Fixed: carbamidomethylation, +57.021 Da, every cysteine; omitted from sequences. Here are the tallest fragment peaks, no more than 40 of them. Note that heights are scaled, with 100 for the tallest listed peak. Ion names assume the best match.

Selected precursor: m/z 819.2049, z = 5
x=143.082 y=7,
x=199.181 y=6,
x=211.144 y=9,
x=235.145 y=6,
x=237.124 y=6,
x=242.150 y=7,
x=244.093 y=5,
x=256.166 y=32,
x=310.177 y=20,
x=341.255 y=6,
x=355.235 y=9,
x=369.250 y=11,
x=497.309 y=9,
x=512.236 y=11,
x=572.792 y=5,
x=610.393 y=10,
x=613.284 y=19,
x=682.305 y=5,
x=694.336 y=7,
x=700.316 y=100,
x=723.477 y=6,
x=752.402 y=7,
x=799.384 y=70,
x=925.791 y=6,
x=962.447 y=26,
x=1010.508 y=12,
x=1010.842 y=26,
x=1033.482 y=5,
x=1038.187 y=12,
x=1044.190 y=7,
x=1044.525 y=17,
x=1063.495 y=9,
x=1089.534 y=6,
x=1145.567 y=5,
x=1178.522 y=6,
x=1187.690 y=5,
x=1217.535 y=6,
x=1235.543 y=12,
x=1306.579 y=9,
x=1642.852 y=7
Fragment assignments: y2+ (310.177), y4+ (512.236), y5+ (613.284), y6+ (700.316), y7+ (799.384), y8+ (962.447), y9+ (1063.495), y10+ (1178.522), y11+ (1235.543), y12+ (1306.579), b2+ (143.082), b3+ (256.166), b4+ (369.250), b5+ (497.309), b6+ (610.393), b7+ (723.477), b11+ (1187.690), b15+ (1642.852), b28+++ (1010.508), b29+++ (1044.190), y6-H2O+ (682.305), y11-H2O+ (1217.535), a4+ (341.255), int LQ (242.150), int QD (244.093), int LLQ (355.235), b28+++ isotope (1010.842), b29+++ isotope (1044.525)
Proposed peptide: AALLQLLAQHQPQDDPKREGGIDYQAGDTYVSTSDYK (confident)
PTMs: none
Elemental formula: C178H275N49O62
Calculated mass: 4090.9872 Da
Error: +0.2 ppm
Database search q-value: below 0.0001
Source protein: Cyclin-dependent kinase 13 (CDK13, Q14004)
Residues: 1300-1336
Measured neutral mass: 4090.988 Da
Residues the ladder does not order: A8-Q11, P12-D15, P16-Q25, S34-D35, Y36-K37

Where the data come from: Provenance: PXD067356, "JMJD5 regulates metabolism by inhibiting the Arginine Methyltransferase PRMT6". The study covers Homo sapiens and Mus musculus. The proteins had been digested by trypsin. Precursors were fragmented using HCD; instrument: Orbitrap Fusion Lumos.